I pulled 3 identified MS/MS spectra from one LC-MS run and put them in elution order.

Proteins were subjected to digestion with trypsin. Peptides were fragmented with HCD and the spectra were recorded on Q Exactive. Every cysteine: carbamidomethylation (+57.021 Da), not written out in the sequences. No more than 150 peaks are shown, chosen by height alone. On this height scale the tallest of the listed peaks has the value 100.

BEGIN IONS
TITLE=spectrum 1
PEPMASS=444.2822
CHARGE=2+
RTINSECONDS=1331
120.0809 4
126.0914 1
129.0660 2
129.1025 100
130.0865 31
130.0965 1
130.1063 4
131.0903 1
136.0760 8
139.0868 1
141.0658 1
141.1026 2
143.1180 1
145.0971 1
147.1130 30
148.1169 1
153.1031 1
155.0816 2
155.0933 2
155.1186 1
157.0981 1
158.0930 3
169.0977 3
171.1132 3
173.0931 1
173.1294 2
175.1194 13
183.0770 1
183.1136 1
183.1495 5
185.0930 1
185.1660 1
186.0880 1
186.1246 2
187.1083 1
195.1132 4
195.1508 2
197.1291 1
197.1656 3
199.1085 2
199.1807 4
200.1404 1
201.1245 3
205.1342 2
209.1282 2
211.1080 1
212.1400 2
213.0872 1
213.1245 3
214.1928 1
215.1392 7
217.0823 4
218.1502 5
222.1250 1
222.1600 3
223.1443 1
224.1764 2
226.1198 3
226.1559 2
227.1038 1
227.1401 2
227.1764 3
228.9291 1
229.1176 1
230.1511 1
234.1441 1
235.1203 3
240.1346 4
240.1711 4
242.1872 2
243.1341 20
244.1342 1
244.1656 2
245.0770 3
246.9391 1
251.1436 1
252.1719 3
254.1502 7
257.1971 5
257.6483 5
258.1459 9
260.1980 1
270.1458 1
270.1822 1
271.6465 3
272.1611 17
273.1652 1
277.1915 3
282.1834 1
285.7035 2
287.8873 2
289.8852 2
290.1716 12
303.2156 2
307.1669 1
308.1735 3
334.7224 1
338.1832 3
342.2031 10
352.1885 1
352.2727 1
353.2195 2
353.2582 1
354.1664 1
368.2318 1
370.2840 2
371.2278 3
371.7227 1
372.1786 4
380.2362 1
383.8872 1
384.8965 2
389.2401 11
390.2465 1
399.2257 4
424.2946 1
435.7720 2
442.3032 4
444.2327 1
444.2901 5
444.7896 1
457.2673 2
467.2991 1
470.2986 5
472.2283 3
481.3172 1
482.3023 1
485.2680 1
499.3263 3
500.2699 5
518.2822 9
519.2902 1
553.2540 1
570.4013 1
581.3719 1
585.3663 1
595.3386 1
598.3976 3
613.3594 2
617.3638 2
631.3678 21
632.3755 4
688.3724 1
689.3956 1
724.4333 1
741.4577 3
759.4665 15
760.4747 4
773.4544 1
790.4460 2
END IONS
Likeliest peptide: KLKEEIK (highly likely, 95%)
Share of listed intensity explained: 42%
Backbone bonds with an ion: 6 of 6
Order not shown by the fragments: none
Assigned peaks:
  147.1130 y1
  260.1980 y2
  389.2401 y3
  518.2822 y4
  759.4665 y6
  380.2362 y6^2+
  242.1872 b2
  370.2840 b3
  499.3263 b4
  741.4577 b6
  371.2278 b6^2+
  129.1025 y1-H2O
  130.0865 y1-NH3
  500.2699 y4-H2O
  371.7227 y6-NH3^2+
  224.1764 b2-H2O
  352.2727 b3-H2O
  353.2582 b3-NH3
  481.3172 b4-H2O
  482.3023 b4-NH3
  724.4333 b6-NH3
  214.1928 a2
  435.7720 parent-NH3^2+
  354.1664 EEI-H2O internal
  372.1786 EEI internal
  130.1063 y1-H2O isotope
  131.0903 y1-NH3 isotope
  148.1169 y1 isotope
  390.2465 y3 isotope
  519.2902 y4 isotope
  760.4747 y6 isotope

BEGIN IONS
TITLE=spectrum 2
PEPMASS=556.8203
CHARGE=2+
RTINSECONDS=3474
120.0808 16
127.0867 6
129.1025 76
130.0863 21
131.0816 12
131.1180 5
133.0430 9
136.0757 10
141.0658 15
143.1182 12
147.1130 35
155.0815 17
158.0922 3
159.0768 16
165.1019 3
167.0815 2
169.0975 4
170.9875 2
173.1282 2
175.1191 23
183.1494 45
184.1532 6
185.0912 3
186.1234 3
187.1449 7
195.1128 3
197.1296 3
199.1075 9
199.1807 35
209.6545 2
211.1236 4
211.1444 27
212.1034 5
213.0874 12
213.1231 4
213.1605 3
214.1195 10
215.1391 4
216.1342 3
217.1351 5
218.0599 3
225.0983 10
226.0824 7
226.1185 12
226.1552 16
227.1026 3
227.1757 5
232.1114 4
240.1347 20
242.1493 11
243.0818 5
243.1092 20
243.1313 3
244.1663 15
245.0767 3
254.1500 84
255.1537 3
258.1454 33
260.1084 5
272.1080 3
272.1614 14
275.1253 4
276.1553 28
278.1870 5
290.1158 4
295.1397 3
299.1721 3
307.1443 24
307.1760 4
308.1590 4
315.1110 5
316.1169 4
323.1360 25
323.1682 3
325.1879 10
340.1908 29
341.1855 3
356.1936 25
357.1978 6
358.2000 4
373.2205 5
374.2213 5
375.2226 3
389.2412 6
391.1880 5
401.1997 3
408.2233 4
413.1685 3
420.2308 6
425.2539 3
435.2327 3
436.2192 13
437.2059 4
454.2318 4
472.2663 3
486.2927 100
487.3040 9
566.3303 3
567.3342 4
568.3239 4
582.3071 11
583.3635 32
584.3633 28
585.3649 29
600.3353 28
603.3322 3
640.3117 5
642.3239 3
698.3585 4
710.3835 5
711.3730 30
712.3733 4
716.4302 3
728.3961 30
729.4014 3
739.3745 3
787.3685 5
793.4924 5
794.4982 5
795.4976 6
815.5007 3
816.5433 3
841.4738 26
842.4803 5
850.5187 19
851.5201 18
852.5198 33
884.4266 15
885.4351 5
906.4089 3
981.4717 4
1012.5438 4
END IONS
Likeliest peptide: GTLIQNPLEK (almost certain, 99%)
Share of listed intensity explained: 42%
Backbone bonds with an ion: 8 of 9
Order not shown by the fragments: G1-T2
Assigned peaks:
  147.1130 y1
  276.1553 y2
  389.2412 y3
  486.2927 y4
  600.3353 y5
  728.3961 y6
  841.4738 y7
  159.0768 b2
  272.1614 b3
  129.1025 y1-H2O
  130.0863 y1-NH3
  258.1454 y2-H2O
  710.3835 y6-H2O
  711.3730 y6-NH3
  141.0658 b2-H2O
  254.1500 b3-H2O
  131.0816 a2
  244.1663 a3
  325.1879 NPL internal
  356.1936 IQN internal
  454.2318 NPLE internal
  255.1537 b3-H2O isotope
  357.1978 IQN internal isotope
  712.3733 y6-NH3 isotope
  729.4014 y6 isotope
  842.4803 y7 isotope

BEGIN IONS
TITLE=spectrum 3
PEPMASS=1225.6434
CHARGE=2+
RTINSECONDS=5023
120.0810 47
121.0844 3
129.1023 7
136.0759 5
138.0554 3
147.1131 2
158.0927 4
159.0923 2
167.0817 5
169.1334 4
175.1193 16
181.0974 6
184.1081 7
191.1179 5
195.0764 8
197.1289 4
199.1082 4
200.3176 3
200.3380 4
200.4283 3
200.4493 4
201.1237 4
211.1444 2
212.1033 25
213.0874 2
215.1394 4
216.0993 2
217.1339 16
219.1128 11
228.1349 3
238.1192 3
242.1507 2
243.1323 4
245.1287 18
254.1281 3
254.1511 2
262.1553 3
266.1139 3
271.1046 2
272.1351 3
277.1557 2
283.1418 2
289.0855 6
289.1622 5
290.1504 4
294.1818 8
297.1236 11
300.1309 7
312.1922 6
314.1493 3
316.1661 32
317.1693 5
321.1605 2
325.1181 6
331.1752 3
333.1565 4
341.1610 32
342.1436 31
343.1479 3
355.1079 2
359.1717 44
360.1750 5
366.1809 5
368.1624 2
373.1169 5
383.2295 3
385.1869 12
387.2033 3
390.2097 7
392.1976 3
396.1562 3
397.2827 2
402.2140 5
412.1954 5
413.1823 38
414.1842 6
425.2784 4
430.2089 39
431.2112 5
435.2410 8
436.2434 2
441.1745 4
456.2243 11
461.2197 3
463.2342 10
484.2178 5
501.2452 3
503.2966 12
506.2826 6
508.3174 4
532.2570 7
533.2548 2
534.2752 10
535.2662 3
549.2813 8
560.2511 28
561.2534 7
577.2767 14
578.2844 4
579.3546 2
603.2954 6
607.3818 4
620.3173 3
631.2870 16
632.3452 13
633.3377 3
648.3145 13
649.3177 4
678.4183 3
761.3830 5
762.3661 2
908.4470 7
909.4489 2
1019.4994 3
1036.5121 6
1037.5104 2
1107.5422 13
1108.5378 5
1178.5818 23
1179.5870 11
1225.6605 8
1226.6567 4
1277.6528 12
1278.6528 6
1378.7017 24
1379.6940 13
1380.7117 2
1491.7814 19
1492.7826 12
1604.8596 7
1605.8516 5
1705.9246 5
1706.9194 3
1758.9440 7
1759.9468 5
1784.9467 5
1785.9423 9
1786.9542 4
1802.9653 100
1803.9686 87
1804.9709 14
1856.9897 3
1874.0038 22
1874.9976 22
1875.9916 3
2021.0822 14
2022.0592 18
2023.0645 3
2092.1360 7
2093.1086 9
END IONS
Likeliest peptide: NPFAFAPTLLTVAAQFEELTNR (almost certain, 99%)
Share of listed intensity explained: 79%
Backbone bonds with an ion: 19 of 21
Order not shown by the fragments: N1-P2
Assigned peaks:
  175.1193 y1
  289.1622 y2
  390.2097 y3
  503.2966 y4
  761.3830 y6
  908.4470 y7
  1036.5121 y8
  1107.5422 y9
  1178.5818 y10
  1277.6528 y11
  1378.7017 y12
  1491.7814 y13
  1604.8596 y14
  1705.9246 y15
  1802.9653 y16
  1874.0038 y17
  2021.0822 y18
  212.1033 b2
  359.1717 b3
  430.2089 b4
  577.2767 b5
  648.3145 b6
  158.0927 y1-NH3
  272.1351 y2-NH3
  1784.9467 y16-H2O
  1785.9423 y16-NH3
  1856.9897 y17-NH3
  195.0764 b2-NH3
  341.1610 b3-H2O
  342.1436 b3-NH3
  412.1954 b4-H2O
  413.1823 b4-NH3
  560.2511 b5-NH3
  631.2870 b6-NH3
  184.1081 a2
  331.1752 a3
  402.2140 a4
  549.2813 a5
  620.3173 a6
  181.0974 PT-H2O internal
  191.1179 FA-CO internal
  197.1289 TL-H2O internal
  199.1082 PT internal
  201.1237 TV internal
  215.1394 TL internal
  216.0993 TN internal
  217.1339 PF-CO internal
  219.1128 FA internal
  242.1507 VAA internal
  243.1323 EL internal
  245.1287 PF internal
  290.1504 AFA internal
  294.1818 PTL-H2O internal
  312.1922 PTL internal
  316.1661 PFA internal
  366.1809 FAF internal
  383.2295 APTL internal
  387.2033 AFAP internal
  425.2784 PTLL internal
  463.2342 PFAF internal
  534.2752 PFAFA internal
  120.0810 imm(F)
  121.0844 imm(F) isotope
  317.1693 PFA internal isotope
  343.1479 b3-NH3 isotope
  360.1750 b3 isotope
  414.1842 b4-NH3 isotope
  431.2112 b4 isotope
  561.2534 b5-NH3 isotope
  578.2844 b5 isotope
  649.3177 b6 isotope
  909.4489 y7 isotope
  1037.5104 y8 isotope
  1108.5378 y9 isotope
  1179.5870 y10 isotope
  1278.6528 y11 isotope
  1379.6940 y12 isotope
  1492.7826 y13 isotope
  1605.8516 y14 isotope
  1706.9194 y15 isotope
  1786.9542 y16-NH3 isotope
  1803.9686 y16 isotope
  1804.9709 y16 2nd isotope
  1874.9976 y17 isotope
  1875.9916 y17 2nd isotope